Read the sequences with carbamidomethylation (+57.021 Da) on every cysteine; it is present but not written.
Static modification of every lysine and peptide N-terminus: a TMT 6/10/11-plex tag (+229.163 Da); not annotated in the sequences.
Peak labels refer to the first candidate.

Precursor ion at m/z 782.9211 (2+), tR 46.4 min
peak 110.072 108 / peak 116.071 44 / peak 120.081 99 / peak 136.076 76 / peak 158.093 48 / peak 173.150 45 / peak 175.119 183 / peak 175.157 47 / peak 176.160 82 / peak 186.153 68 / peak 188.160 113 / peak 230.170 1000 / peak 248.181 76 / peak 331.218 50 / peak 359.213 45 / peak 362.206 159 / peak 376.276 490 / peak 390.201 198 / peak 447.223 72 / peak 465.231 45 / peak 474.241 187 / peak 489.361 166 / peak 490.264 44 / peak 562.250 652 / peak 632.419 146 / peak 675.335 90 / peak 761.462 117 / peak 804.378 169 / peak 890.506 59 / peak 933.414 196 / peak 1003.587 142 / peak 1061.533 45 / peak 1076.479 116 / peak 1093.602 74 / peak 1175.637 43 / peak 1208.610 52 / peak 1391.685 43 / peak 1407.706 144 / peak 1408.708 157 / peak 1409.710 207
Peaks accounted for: {"376.276": "y1", "489.361": "y2", "632.419": "y3", "761.462": "y4", "890.506": "y5", "1003.587": "y6", "1175.637": "y8", "390.201": "b1", "447.223": "b2", "562.250": "b3", "675.335": "b4", "804.378": "b5", "933.414": "b6", "1076.479": "b7", "362.206": "a1", "230.170": "cleaved tag"}
Ranking:
  CGDLEEE[Methyl]LK, probability 0.90
Modified residues: methylation on E7 | Formula: C61[13C]8H115N13[15N]2O23S | Theoretical neutral mass: 1563.8220 Da | Mass error: +3.6 ppm | Matched intensity: 65% | Bonds covered: 8 of 8 | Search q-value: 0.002 | Measured neutral mass: 1563.828 Da | Stretches of unproven order: none

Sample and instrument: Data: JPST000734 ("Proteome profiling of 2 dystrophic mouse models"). The sample was sourced from Mus musculus. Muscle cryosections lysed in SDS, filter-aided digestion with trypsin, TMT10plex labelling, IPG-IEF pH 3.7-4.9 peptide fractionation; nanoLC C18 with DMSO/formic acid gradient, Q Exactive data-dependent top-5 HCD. Recorded for this sample: strain: C57BL/6 background; material: tibialis anterior muscle; health: mixed: healthy and Duchenne muscular dystrophy models; time: 16 weeks of age; multiplexed genotypes: wild type, mdx, mdx52 (3 mice each); fraction: IEF fraction 30. The digestion used trypsin. Instrument: Q Exactive (fragmentation by HCD).